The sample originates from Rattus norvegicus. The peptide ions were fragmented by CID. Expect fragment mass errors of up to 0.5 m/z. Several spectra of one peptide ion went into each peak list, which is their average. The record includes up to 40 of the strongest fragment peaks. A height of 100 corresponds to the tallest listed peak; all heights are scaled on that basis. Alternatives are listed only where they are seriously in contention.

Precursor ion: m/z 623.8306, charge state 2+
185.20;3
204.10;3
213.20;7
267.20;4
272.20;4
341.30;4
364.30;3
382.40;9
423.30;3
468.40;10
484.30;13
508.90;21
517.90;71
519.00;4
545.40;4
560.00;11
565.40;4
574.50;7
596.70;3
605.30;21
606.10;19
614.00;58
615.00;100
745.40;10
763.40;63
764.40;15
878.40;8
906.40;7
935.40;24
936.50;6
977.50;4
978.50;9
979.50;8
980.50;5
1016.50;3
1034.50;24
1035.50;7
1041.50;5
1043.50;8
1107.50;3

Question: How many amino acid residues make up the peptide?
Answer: It contains 12 residues.

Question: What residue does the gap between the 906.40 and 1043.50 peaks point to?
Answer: That is a gap of 137.10, so it matches histidine (H) (residue mass 137.06).

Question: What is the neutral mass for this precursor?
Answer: 1245.647 Da, obtained as 2 × (m/z − 1.00728).

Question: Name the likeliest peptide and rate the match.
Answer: VIVGDPTSHHGK - confident, 99%

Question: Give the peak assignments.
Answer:
- prec-H2O 2+, 615.00
- y10 2+, 517.90
- y7, 763.40
- y9, 935.40
- y10, 1034.50
- y10-H2O 2+, 508.90
- y7 isotope, 764.40
- b5, 484.30
- y7-H2O, 745.40
- y9 2+, 468.40
- y7 2+, 382.40
- b10, 1043.50
- y8, 878.40
- b2, 213.20
- y10 isotope, 1035.50
- y11 2+, 574.50
- b9, 906.40
- y9 isotope, 936.50
- y2, 204.10
- a2, 185.20
- y10-H2O, 1016.50

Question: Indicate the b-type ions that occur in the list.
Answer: b2, b5, b9 and b10.

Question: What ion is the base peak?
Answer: The peak at m/z 615.00 belongs to prec-H2O 2+, i.e. the whole peptide after loss of water.